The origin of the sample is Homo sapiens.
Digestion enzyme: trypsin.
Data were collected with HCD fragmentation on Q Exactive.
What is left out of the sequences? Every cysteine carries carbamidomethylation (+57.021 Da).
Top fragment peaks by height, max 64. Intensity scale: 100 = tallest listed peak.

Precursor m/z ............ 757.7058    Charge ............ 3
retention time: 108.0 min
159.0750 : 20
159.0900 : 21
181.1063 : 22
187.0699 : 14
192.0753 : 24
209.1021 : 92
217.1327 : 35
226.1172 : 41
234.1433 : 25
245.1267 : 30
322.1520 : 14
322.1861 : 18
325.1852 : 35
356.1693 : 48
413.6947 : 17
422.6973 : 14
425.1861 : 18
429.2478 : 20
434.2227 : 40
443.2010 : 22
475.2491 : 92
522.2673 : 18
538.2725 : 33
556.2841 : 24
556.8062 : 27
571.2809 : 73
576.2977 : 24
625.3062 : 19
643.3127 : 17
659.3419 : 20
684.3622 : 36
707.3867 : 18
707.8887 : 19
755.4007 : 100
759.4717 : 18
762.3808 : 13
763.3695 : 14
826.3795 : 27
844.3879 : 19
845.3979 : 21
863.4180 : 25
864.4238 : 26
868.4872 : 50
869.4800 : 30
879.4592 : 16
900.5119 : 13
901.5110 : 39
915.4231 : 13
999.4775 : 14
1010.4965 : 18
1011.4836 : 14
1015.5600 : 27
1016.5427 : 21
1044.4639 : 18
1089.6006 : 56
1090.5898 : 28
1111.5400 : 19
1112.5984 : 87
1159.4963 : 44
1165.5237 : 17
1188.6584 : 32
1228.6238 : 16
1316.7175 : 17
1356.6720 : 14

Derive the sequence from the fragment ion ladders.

The precursor at m/z 757.7058, charge 3+, has a neutral mass of 2270.096 Da.

The y ladder begins at 19.018 (water plus a proton) and is read from the C-terminus:
y2 234.1433: +215.1255 = a gap (could be K + S, in either order)
y4 434.2227: +200.0794 = a gap (could be A + E, in either order)
y5 571.2809: +137.0582 = H
y6 684.3622: +113.0813 = L/I
y7 755.4007: +71.0385 = A
y8 868.4872: +113.0865 = L/I
y9 1015.5600: +147.0728 = F
y10 1112.5984: +97.0384 = P
y12 1356.6720: +244.0736 = a gap (could be D + E, or M(+15.99) + P, in either order)
Whole peptide (MH+) minus the last y ion: 914.43 = an unread stretch

b ions read from the N-terminal end; the starting point is a proton (1.007):
b2 209.1021: +208.0948 = a gap (could be A + H, in either order)
b3 356.1693: +147.0672 = F
b4 443.2010: +87.0317 = S
b5 556.2841: +113.0831 = L/I
b6 643.3127: +87.0286 = S
b8 844.3879: +201.0752 = a gap (could be N + S, in either order)
b9 915.4231: +71.0352 = A
b10 1044.4639: +129.0408 = E
b11 1159.4963: +115.0324 = D

Together the steps give <gap 208.0948>FSLS<gap 201.0752>AEDPFLALH<gap 200.0794><gap 215.1255>, with each open stretch written as its mass. I and L are not distinguished.

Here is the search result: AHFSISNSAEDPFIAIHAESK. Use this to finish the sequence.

AH accounts for the 208.0948 gap (calc. 208.096).
NS accounts for the 201.0752 gap (calc. 201.075).
AE accounts for the 200.0794 gap (calc. 200.080).
SK accounts for the 215.1255 gap (calc. 215.127).
The peptide's calculated mass is 2270.097 Da.

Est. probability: 99%
Peak labels:
159.0750  int. SA
181.1063  a2
209.1021  b2
217.1327  int. PF-28
234.1433  y2
245.1267  int. PF
322.1861  int. AIH
356.1693  b3
413.6947  b8-18(2+)
422.6973  b8(2+)
425.1861  b4-18
429.2478  int. PFIA
434.2227  y4
443.2010  b4
538.2725  b5-18
556.2841  b5
556.8062  y10(2+)
571.2809  y5
625.3062  b6-18
643.3127  b6
684.3622  y6
755.4007  y7
826.3795  b8-18
844.3879  b8
868.4872  y8
915.4231  b9
1015.5600  y9
1044.4639  b10
1112.5984  y10
1159.4963  b11
1356.6720  y12
Looks chimeric with: DASGATFTWTPSSGK/2 at m/z 756.85, with b2 187.0699, y5 475.2491, y6 576.2977, y8 863.4180, y10 1111.5400